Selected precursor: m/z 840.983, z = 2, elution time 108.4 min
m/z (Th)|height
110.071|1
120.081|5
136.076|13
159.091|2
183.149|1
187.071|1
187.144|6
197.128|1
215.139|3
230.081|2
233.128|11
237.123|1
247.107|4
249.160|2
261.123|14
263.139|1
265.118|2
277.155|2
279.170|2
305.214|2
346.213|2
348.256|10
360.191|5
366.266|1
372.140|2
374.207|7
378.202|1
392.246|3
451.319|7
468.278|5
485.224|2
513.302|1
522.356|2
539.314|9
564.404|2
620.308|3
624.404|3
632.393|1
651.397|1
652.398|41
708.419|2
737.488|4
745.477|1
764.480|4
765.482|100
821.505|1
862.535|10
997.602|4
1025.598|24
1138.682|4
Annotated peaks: y2 +LF = 279.170 | b1 +[TMTpro]-Y = 468.278 | b2 +A = 539.314 | b3 +L = 652.398 | b4 +L = 765.482 | b5 +P = 862.535 | b6 +Y = 1025.598 | b7 +L = 1138.682 | a3 = 624.404 | a4 = 737.488 | a6 = 997.602 | int(TL-CO) = 187.144 | int(TL-H2O) = 197.128 | int(TL) = 215.139 | int(PY-CO) = 233.128 | int(YT-CO) = 237.123 | int(YT-H2O) = 247.107 | int(YL-CO) = 249.160 | int(PY) = 261.123 | int(YT) = 265.118 | int(YL) = 277.155 | int(LYT-H2O) = 360.191 | int(LPY) = 374.207 | int(LYT) = 378.202 | immonium F = 120.081 | immonium Y = 136.076 | intact tag = 305.214
Assignment: [TMTpro]-YALLPYLYTLF
How sure: 99%
PTMs: a TMTpro tag on the N-terminus
Explained intensity: 84%
Bonds covered: 8 of 10
Source protein: Lysosomal alpha-glucosidase (Gaa, Q6P7A9)
Residues: 703-713
Neutral mass: 1679.951 Da
Order not shown by the fragments: Y8-T9, L10-F11

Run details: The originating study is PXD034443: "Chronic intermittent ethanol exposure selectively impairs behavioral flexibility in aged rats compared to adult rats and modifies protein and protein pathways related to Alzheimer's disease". Source organism: Rattus norvegicus. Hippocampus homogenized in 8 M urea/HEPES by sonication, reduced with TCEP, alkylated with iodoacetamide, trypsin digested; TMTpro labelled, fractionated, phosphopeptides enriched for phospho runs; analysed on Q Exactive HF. The proteins had been digested by trypsin. The mass spectrometer used for acquisition was Q Exactive HF.